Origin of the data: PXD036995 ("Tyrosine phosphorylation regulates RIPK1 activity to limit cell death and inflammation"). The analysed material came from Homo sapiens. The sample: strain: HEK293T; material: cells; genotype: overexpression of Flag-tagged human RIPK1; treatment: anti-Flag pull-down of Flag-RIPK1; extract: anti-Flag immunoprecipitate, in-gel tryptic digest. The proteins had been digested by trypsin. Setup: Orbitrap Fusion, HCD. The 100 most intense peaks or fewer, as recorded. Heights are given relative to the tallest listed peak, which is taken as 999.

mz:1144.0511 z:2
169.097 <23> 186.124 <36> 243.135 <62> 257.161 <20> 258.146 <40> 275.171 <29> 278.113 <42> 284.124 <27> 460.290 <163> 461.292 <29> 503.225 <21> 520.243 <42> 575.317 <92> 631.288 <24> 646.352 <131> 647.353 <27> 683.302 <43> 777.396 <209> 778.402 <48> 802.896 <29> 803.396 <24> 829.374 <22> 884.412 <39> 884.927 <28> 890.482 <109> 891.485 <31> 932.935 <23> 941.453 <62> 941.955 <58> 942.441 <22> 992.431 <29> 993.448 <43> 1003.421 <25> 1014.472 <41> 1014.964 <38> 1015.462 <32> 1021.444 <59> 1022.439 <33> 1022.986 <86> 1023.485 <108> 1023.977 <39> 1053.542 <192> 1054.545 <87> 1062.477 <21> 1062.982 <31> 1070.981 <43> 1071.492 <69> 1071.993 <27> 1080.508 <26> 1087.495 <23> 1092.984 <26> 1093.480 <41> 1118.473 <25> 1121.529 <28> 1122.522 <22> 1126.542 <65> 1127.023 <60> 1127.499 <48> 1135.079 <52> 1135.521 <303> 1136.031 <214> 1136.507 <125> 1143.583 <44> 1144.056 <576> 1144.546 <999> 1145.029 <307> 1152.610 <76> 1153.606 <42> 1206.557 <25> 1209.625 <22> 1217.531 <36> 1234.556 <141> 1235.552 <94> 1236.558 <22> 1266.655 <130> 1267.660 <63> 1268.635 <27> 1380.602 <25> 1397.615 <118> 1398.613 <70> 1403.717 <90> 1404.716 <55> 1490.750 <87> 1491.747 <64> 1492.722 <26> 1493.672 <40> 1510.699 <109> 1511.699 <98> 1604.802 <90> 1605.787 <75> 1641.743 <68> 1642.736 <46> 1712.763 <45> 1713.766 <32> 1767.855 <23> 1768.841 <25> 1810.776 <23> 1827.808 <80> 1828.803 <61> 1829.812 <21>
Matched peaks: 275.171 [y2 +QK], 460.290 [y3 +K[+57.0215]], 575.317 [y4 +D], 646.352 [y5 +A], 777.396 [y6 +M], 890.482 [y7 +I], 1053.542 [y8 +Y], 1152.610 [y9 +V], 1266.655 [y10 +N], 1403.717 [y11 +H], 1490.750 [y12 +S], 1604.802 [y13 +N], 802.896 [y13²⁺], 1767.855 [y14 +Y], 941.453 [y15²⁺ +N], 1022.986 [y16²⁺ +Y], 1087.495 [y17²⁺ +E], 243.135 [b2 +LE], 520.243 [b4 +YN], 683.302 [b5 +Y], 1021.444 [b8 +NSH], 1234.556 [b10 +NV], 1397.615 [b11 +Y], 1510.699 [b12 +I], 1641.743 [b13 +M], 1712.763 [b14 +A], 1827.808 [b15 +D], 257.161 [y2-H2O], 258.146 [y2-NH3], 932.935 [y15-NH3²⁺], 1014.472 [y16-NH3²⁺], 1003.421 [b8-H2O], 1217.531 [b10-NH3], 1380.602 [b11-NH3], 1493.672 [b12-NH3], 1810.776 [b15-NH3], 1062.477 [b17-NH3²⁺], 993.448 [a8], 1206.557 [a10], 1144.056 [parent²⁺], 278.113 [int(YN)], 461.292 [y3 M+1], 647.353 [y5 M+1], 778.402 [y6 M+1], 803.396 [y13²⁺ M+1], 891.485 [y7 M+1], 941.955 [y15²⁺ M+1], 1022.439 [b8 M+1], 1023.485 [y16²⁺ M+1], 1023.977 [y16²⁺ M+2], 1054.545 [y8 M+1], 1062.982 [b17-NH3²⁺ M+1], 1153.606 [y9 M+1], 1235.552 [b10 M+1], 1236.558 [b10 M+2], 1267.660 [y10 M+1], 1398.613 [b11 M+1], 1404.716 [y11 M+1], 1491.747 [y12 M+1], 1511.699 [b12 M+1], 1642.736 [b13 M+1], 1713.766 [b14 M+1], 1828.803 [b15 M+1], 1829.812 [b15 M+2]
Leading candidate: LEYNYNSHNVYIMADK[+57.0215]QK
Estimated probability: 0.90
Mods: carbamidomethylation on K16
Chemical formula: C101H151N27O32S
Backbone bonds with an ion: 16 of 17
Protein match: Green fluorescent protein (GFP, P42212)
Organism: Aequorea victoria
Stretches of unproven order: Q17-K18